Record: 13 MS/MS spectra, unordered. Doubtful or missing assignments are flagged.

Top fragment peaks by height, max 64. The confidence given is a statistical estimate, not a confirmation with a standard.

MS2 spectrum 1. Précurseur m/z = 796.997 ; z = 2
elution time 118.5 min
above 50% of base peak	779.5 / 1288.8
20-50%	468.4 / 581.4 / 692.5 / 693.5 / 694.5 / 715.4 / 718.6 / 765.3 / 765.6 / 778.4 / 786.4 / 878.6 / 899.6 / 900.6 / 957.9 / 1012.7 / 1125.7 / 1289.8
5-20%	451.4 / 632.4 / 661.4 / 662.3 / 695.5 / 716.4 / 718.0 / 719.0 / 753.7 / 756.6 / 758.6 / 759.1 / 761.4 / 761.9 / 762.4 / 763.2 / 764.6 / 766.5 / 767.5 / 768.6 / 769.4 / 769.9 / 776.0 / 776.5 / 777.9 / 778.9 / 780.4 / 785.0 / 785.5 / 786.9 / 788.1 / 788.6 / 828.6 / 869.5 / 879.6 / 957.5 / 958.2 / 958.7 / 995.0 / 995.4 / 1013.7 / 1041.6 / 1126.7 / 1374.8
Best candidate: (itraq8)-YLIALYTK(itraq8)
How sure: very high, 99%
Mods: an iTRAQ 8-plex tag on the N-terminus and an iTRAQ 8-plex tag on K8 | Formula: C63[13C]14H125N15[15N]2O18 | Backbone bonds with an ion: 7 of 7 | Source protein: Insulin receptor substrate 2 (Irs2, P81122) | Protein's organism: Mus musculus | Order not shown by the fragments: none
Assignments:
- y5, 899.6
- b3, 694.5
- b5, 878.6
- y7, 1125.7
- y6, 1012.7
- b2, 581.4
- b1, 468.4
- y3, 715.4
- b4, 765.6
- y5 13C, 900.6
- b3 13C, 695.5
- b5 13C, 879.6
- precursor-H2O^2, 788.1
- y4, 828.6
- y7 13C, 1126.7
- y1, 451.4
- b6, 1041.6
- y6 13C, 1013.7
- b4 13C, 766.5
- y3 13C, 716.4

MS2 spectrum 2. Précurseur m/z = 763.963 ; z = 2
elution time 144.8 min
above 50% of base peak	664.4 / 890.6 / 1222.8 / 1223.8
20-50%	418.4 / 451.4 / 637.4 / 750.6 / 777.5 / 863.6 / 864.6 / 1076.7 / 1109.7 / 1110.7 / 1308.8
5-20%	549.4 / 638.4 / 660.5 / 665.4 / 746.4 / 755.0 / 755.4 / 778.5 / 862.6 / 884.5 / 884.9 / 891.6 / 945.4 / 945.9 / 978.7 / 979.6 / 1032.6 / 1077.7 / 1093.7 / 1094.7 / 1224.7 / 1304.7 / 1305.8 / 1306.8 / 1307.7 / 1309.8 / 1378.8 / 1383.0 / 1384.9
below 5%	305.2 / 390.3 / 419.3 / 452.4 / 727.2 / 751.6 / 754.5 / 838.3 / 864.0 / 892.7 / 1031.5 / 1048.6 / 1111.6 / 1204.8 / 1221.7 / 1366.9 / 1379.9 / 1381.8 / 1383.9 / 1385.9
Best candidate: (itraq8)-LMDLLWK(itraq8)
How sure: very high, 98%
Mods: an iTRAQ 8-plex tag on the N-terminus and an iTRAQ 8-plex tag on K7 | Formula: C58[13C]14H119N15[15N]2O16S | Backbone bonds with an ion: 6 of 6 | Source protein: Phosphatidylinositol 4,5-bisphosphate 3-kinase catalytic subunit beta isoform (Pik3cb, Q8BTI9) | Protein's organism: Mus musculus | Order not shown by the fragments: none
Assignments:
- b3, 664.4
- b5, 890.6
- y4, 863.6
- y6, 1109.7
- y2, 637.4
- b1, 418.4
- y1, 451.4
- b6, 1076.7
- y6 13C, 1110.7
- y3, 750.6
- b4, 777.5
- y5, 978.7
- b5 13C, 891.6
- b2, 549.4
- b3 13C, 665.4
- precursor-H2O^2, 755.0
- b6 13C, 1077.7
- y5 13C, 979.6
- y2 13C, 638.4
- b4 13C, 778.5
- a5, 862.6
- y3 13C, 751.6
- a6, 1048.6
- b1 13C, 419.3
- y1 13C, 452.4
- a1, 390.3

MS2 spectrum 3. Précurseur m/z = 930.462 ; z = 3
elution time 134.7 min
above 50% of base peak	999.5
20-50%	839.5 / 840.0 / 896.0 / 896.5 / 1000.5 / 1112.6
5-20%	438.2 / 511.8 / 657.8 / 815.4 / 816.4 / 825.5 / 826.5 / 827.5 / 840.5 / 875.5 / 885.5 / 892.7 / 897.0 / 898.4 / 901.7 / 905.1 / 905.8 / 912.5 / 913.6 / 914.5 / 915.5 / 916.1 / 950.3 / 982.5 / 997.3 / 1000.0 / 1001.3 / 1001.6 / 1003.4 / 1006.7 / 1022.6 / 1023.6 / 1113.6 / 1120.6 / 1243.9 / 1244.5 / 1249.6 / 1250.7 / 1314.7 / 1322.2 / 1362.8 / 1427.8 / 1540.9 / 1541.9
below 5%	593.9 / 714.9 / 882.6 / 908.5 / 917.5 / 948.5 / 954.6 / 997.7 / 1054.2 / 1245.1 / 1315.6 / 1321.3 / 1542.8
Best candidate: (itraq8)-EQQNAFYEILHLPNLNEEQR
How sure: high, 90%
Mods: an iTRAQ 8-plex tag on the N-terminus | Formula: C116[13C]7H189N34[15N]O39 | Backbone bonds with an ion: 7 of 19 | Source protein: Immunoglobulin G-binding protein A (spa, P38507) | Protein's organism: Staphylococcus aureus | Order not shown by the fragments: E1-A5, Y7-E8, P13-R20
Assignments:
- y8, 999.5
- b12^2, 896.0
- b11^2, 839.5
- y9, 1112.6
- y10, 1249.6
- b10, 1540.9
- b10 13C, 1541.9
- b6, 1022.6
- y10 13C, 1250.7
- b8^2, 657.8
- y9 13C, 1113.6
- y7-NH3, 885.5
- b9, 1427.8
- b5, 875.5
- y8-NH3, 982.5
- y11, 1362.8
- b8, 1314.7
- b8 13C, 1315.6

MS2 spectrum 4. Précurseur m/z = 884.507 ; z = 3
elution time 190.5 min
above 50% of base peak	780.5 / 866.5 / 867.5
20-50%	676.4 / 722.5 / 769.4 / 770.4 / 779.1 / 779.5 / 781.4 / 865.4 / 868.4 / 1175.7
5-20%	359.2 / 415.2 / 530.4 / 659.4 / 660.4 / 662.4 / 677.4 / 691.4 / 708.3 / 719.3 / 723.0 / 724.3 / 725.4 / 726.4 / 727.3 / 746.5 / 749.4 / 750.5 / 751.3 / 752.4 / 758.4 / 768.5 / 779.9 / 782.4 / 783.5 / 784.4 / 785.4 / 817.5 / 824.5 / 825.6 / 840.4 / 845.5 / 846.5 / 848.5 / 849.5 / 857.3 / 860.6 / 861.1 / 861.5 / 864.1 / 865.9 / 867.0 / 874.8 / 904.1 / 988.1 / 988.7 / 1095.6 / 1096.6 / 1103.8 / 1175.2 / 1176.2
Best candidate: (itraq8)-LNTIPLFVQLLYSSVENIQR
How sure: high, 90%
Mods: an iTRAQ 8-plex tag on the N-terminus | Formula: C115[13C]7H199N30[15N]O34 | Backbone bonds with an ion: 11 of 19 | Source protein: Junction plakoglobin (Jup, Q02257) | Protein's organism: Mus musculus | Order not shown by the fragments: L1-I4, P5-L6, V8-L10, N17-I18, Q19-R20
Assignments:
- b10^2, 722.5
- b11^2, 779.1
- y5, 659.4
- y4, 530.4
- b12^2, 860.6
- b18^2, 1175.2
- b4, 746.5
- y7, 845.5
- b15-H2O^2, 988.1
- y9, 1095.6
- y14^2, 848.5
- y6, 758.4
- b13^2, 904.1
- b7, 1103.8
- y7 13C, 846.5
- y9 13C, 1096.6

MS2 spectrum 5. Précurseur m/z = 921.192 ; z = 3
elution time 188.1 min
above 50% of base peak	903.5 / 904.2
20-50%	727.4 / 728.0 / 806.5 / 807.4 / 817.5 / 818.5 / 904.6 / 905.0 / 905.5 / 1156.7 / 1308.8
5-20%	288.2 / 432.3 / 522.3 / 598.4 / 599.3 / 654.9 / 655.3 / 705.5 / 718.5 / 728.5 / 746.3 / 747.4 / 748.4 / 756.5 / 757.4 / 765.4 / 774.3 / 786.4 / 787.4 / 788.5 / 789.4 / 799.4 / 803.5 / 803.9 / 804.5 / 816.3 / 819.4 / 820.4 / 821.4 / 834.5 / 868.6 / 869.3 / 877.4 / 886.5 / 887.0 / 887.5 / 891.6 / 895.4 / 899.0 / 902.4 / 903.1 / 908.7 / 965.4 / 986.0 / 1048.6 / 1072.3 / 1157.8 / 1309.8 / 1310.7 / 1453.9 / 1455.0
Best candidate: (itraq8)-AELATEEFLPVTPILEGFVILR
How sure: low, 60%
Assignments:
- b9, 1308.8
- y13^2, 727.4
- y10, 1156.7
- y13, 1453.9
- y10 13C, 1157.8
- b9 13C, 1309.8
- b12^2, 803.5
- b7, 1048.6
- y13 13C, 1455.0
- y2, 288.2
- b14^2, 908.7
- b15^2, 965.4
- a6, 891.6

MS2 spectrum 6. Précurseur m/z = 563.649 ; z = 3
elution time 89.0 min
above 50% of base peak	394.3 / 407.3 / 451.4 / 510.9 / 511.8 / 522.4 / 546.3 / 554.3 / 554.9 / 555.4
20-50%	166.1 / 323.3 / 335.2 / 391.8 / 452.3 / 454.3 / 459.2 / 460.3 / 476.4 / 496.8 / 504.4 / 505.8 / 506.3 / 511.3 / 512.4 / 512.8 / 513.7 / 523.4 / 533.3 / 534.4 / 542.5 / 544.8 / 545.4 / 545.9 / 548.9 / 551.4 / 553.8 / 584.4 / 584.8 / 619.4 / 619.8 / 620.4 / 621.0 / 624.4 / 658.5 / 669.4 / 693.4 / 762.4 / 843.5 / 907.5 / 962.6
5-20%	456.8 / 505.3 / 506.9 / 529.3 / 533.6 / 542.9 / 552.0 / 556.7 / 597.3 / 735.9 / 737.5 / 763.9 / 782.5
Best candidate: (itraq8)-M(ox)PNLMLM(ox)AK(itraq8)
How sure: high, 85%
Mods: an iTRAQ 8-plex tag on the N-terminus, oxidation on M1, oxidation on M7 and an iTRAQ 8-plex tag on K9 | Formula: C59[13C]14H129N17[15N]2O19S3 | Backbone bonds with an ion: 5 of 8 | Source protein: Phosphatidylinositol 4,5-bisphosphate 3-kinase catalytic subunit alpha isoform (Pik3ca, P42337) | Protein's organism: Mus musculus | Order not shown by the fragments: P2-M5
Assignments:
- y1, 451.4
- b6^2, 510.9
- y2, 522.4
- b7^2, 584.4
- y3, 669.4
- b5, 907.5
- y4^2, 391.8
- b5^2, 454.3
- y2 13C, 523.4
- y8^2, 619.4
- y2-H2O, 504.4
- y3^2, 335.2
- y4, 782.5

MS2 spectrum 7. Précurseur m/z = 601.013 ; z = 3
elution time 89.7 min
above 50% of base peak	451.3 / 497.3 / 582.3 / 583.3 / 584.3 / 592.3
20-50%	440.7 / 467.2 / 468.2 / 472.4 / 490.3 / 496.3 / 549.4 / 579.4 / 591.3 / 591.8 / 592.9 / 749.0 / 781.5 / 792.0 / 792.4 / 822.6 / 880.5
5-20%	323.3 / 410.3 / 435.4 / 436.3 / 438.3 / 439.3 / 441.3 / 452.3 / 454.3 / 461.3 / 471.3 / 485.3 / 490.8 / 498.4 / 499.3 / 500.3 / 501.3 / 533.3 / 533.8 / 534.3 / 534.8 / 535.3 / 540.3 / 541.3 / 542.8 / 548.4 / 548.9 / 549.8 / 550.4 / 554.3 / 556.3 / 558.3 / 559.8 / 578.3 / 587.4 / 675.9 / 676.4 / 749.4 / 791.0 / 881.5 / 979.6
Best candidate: (itraq8)-VDYVVVDQQK(itraq8)
How sure: high, 90%
Mods: an iTRAQ 8-plex tag on the N-terminus and an iTRAQ 8-plex tag on K10 | Formula: C67[13C]14H133N19[15N]2O24 | Backbone bonds with an ion: 5 of 9 | Source protein: GRB2-associated-binding protein 1 (Gab1, Q9QYY0) | Protein's organism: Mus musculus | Order not shown by the fragments: V1-V4, D7-Q8
Assignments:
- y1, 451.3
- b5, 880.5
- b6^2, 490.3
- b5^2, 440.7
- y2, 579.4
- b4, 781.5
- y4, 822.6
- b6, 979.6
- b5 13C, 881.5
- b9^2, 675.9
- b2-H2O, 501.3
- y1 13C, 452.3
- y5^2, 461.3

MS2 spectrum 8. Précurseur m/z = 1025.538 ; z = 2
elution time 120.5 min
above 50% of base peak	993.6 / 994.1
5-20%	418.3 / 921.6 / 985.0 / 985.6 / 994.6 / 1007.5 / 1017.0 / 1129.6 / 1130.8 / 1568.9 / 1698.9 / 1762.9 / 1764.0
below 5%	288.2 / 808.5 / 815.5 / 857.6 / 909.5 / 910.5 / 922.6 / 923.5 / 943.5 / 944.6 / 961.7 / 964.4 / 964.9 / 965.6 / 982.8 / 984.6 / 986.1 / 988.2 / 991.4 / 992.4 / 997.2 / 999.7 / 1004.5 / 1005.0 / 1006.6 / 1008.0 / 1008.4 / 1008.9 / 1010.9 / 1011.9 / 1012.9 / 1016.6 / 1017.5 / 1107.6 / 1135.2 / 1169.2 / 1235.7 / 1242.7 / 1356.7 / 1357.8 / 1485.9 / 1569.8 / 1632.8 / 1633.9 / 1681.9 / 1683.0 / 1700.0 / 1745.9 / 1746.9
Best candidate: (itraq8)-IM(ox)ENIWQNQGLDLR
How sure: high, 90%
Mods: an iTRAQ 8-plex tag on the N-terminus and oxidation on M2 | Formula: C82[13C]7H144N25[15N]O27S | Backbone bonds with an ion: 8 of 13 | Source protein: Phosphatidylinositol 4,5-bisphosphate 3-kinase catalytic subunit alpha isoform (Pik3ca, P42337) | Protein's organism: Mus musculus | Order not shown by the fragments: N8-D12, L13-R14
Assignments:
- b12 13C, 1764.0
- b12, 1762.9
- b5, 921.6
- y9, 1129.6
- y9 13C, 1130.8
- b1, 418.3
- y11, 1356.7
- y13, 1632.8
- b12-NH3 13C, 1746.9
- b12-NH3, 1745.9
- y7, 815.5
- y13 13C, 1633.9
- b7, 1235.7
- b5 13C, 922.6
- y8, 943.5
- b6, 1107.6
- precursor-H2O^2, 1016.6
- y2, 288.2
- y11 13C, 1357.8
- y12, 1485.9
- b4, 808.5
- y10, 1242.7

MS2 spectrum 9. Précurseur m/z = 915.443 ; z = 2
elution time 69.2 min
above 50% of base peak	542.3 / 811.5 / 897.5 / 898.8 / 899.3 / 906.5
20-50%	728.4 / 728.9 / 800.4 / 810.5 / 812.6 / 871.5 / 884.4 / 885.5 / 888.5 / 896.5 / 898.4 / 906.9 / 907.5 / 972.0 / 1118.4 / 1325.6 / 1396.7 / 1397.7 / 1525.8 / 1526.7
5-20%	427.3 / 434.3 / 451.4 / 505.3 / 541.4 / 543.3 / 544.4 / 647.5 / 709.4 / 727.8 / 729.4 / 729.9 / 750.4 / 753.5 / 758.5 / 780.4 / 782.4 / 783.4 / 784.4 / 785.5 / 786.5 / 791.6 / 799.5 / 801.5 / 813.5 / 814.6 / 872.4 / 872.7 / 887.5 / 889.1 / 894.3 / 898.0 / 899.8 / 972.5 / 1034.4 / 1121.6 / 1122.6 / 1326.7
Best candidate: (itraq8)-EAGFSYSHTGLSNR
How sure: high, 90%
Mods: an iTRAQ 8-plex tag on the N-terminus | Formula: C72[13C]7H120N23[15N]O26 | Backbone bonds with an ion: 7 of 13 | Source protein: Phosphatidylinositol 4,5-bisphosphate 3-kinase catalytic subunit alpha isoform (Pik3ca, P42337) | Protein's organism: Mus musculus | Order not shown by the fragments: G3-F4, T9-R14
Assignments:
- precursor-H2O^2, 906.5
- y13 13C, 1397.7
- y13, 1396.7
- y8, 871.5
- y12, 1325.6
- b1, 434.3
- y12 13C, 1326.7
- b4, 709.4
- y10, 1121.6
- y6, 647.5
- y7, 784.4
- y10 13C, 1122.6
- b2, 505.3
- y8 13C, 872.4
- y9, 1034.4

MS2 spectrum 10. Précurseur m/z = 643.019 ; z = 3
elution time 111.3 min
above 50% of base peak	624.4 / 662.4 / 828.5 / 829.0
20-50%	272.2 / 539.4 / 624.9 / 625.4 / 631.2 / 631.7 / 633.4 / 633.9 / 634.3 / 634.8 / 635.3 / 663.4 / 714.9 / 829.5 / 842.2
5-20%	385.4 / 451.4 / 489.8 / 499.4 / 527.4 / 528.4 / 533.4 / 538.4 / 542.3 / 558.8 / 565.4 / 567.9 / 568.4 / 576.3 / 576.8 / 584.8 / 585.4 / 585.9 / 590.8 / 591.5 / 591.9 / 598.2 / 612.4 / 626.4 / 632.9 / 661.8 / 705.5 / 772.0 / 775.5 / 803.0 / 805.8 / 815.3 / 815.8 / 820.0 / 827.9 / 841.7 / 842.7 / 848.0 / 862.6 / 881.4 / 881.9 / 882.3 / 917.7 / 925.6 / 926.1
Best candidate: (itraq8)-LTSVSGESSLYNLPR
How sure: high, 90%
Mods: an iTRAQ 8-plex tag on the N-terminus | Formula: C77[13C]7H139N22[15N]O28 | Backbone bonds with an ion: 8 of 14 | Source protein: GRB2-associated-binding protein 1 (Gab1, Q9QYY0) | Protein's organism: Mus musculus | Order not shown by the fragments: L1-V4, S5-E7, P14-R15
Assignments:
- b13^2, 828.5
- b10-H2O^2, 624.4
- y5, 662.4
- y2, 272.2
- b10^2, 633.4
- y5 13C, 663.4
- b11^2, 714.9
- y3, 385.4
- y4, 499.4
- b9^2, 576.8
- b12^2, 772.0
- y6, 775.5
- y7, 862.6
- b4, 705.5
- b7^2, 489.8
- b8^2, 533.4

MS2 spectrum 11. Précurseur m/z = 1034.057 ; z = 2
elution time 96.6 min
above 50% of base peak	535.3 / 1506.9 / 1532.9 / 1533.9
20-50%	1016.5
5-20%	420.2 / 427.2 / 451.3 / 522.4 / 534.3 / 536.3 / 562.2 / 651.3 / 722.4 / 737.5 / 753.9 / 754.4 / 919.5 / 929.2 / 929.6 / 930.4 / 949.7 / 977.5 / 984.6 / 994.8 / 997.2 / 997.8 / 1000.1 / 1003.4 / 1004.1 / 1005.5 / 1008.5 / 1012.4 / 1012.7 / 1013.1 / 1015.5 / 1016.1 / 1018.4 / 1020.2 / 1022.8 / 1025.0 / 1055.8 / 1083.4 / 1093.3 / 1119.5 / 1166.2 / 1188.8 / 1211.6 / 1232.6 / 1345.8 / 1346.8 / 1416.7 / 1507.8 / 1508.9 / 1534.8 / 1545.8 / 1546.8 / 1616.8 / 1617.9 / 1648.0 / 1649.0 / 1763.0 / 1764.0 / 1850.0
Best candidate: (itraq8)-DDPSQSANLLAEAK(itraq8)
How sure: very high, 99%
Mods: an iTRAQ 8-plex tag on the N-terminus and an iTRAQ 8-plex tag on K14 | Formula: C74[13C]14H147N23[15N]2O31 | Backbone bonds with an ion: 9 of 13 | Source protein: Immunoglobulin G-binding protein A (spa, P38507) | Protein's organism: Staphylococcus aureus | Order not shown by the fragments: P3-A7
Assignments:
- y12, 1532.9
- b2, 535.3
- y12 13C, 1533.9
- b1, 420.2
- b2 13C, 536.3
- y13, 1648.0
- b13, 1616.8
- b10, 1345.8
- y13 13C, 1649.0
- y4, 722.4
- b9, 1232.6
- b7, 1005.5
- b11, 1416.7
- y2, 522.4
- y1, 451.3
- precursor-H2O^2, 1025.0
- b12 13C, 1546.8
- b12, 1545.8
- y3, 651.3
- b13 13C, 1617.9
- b10 13C, 1346.8
- a7, 977.5
- b8, 1119.5

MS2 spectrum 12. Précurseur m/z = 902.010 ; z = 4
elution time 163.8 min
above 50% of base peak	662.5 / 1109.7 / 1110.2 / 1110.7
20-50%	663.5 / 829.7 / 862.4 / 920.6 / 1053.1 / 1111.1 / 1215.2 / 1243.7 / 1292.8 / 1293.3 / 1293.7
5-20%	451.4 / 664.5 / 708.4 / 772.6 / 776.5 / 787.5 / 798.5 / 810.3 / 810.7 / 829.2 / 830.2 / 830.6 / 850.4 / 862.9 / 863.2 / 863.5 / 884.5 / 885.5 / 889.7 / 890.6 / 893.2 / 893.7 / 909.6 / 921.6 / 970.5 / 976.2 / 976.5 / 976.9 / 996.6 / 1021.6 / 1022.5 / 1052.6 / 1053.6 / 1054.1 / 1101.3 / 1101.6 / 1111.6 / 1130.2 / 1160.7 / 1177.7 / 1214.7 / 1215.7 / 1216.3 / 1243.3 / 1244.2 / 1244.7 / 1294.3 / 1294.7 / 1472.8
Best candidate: (itraq8)-MALNLWPVPHGLEDLLNPIGVTGSNPNK(itraq8)
How sure: high, 90%
Mods: an iTRAQ 8-plex tag on the N-terminus and an iTRAQ 8-plex tag on K28 | Formula: C149[13C]14H262N42[15N]2O45S | Backbone bonds with an ion: 10 of 27 | Source protein: Phosphatidylinositol 4,5-bisphosphate 3-kinase catalytic subunit alpha isoform (Pik3ca, P42337) | Protein's organism: Mus musculus | Order not shown by the fragments: M1-L16, P18-I19, P26-N27
Assignments:
- y3, 662.5
- b17^2, 1109.7
- y3 13C, 663.5
- y6, 920.6
- b21^2, 1292.8
- b16^2, 1052.6
- y5, 863.5
- y4, 776.5
- b19^2, 1214.7
- y7, 1021.6
- b20^2, 1243.3
- y9, 1177.7
- y6 13C, 921.6
- y9-NH3, 1160.7
- y7 13C, 1022.5
- y1, 451.4

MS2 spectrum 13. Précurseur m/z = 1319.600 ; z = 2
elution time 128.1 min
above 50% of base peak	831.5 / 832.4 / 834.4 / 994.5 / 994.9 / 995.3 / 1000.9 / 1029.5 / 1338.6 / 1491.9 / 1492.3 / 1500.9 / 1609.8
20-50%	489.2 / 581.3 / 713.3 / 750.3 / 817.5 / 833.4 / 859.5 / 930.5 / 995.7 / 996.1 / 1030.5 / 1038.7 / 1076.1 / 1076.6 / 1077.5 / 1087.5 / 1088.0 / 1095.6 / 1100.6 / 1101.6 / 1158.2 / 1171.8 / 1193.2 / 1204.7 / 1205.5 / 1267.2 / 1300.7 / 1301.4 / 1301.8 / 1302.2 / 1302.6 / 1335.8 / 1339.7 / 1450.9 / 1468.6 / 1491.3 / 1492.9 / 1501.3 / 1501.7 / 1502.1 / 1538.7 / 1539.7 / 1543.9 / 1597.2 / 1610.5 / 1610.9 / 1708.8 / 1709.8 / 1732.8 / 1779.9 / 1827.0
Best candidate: (itraq8)-DEYFAVAAENEQEQEGWYR
How sure: high, 90%
Mods: an iTRAQ 8-plex tag on the N-terminus | Formula: C110[13C]7H164N29[15N]O40 | Backbone bonds with an ion: 8 of 18 | Source protein: Insulin receptor substrate 2 (Irs2, P81122) | Protein's organism: Mus musculus | Order not shown by the fragments: D1-F4, N10-E11, Q12-E15, G16-R19
Assignments:
- b6, 1029.5
- y13, 1609.8
- a4, 831.5
- y10, 1338.6
- b5, 930.5
- b4, 859.5
- b7, 1100.6
- y12 13C, 1539.7
- y10 13C, 1339.7
- b9, 1300.7
- y12, 1538.7
- b6 13C, 1030.5
- b11, 1543.9
- b8, 1171.8
- y15, 1779.9
- y14, 1708.8
- y4, 581.3
- y14 13C, 1709.8
- y8, 1095.6

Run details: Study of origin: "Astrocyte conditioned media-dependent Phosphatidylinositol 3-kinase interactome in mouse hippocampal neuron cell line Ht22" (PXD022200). Sample: Mus musculus. Conditions of this sample: strain: Ht22; material: cells; extract: PI3K p85 immunoprecipitate; mixed channels: astrocyte conditioned media x3, cell-free media x3, blocking-peptide negative control. Cleavage enzyme: trypsin. Which instrument and fragmentation? Orbitrap Fusion and CID. Fragment m/z values are accurate only to about 0.5.